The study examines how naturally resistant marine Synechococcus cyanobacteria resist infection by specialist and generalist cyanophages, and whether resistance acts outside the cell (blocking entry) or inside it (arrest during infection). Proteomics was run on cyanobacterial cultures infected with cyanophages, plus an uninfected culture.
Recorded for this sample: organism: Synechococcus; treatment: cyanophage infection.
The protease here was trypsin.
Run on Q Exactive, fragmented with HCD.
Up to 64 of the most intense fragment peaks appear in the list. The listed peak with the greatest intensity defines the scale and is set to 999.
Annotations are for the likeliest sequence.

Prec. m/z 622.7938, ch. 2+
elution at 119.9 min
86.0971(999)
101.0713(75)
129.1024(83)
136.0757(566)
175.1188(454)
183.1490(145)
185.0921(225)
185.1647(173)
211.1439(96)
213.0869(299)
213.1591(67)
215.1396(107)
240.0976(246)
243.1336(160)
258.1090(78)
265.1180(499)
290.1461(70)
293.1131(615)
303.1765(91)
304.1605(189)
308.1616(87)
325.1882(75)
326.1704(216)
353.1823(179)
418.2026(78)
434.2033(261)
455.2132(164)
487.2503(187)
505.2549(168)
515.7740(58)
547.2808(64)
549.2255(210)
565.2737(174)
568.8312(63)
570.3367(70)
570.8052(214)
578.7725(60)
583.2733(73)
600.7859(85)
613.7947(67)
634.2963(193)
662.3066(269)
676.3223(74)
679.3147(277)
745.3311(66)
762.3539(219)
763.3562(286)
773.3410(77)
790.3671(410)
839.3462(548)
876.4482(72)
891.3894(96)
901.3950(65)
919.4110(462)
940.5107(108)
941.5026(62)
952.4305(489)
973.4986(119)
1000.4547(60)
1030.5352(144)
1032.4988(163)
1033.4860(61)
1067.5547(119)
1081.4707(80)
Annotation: no ion series assigned
Putative peptide: none found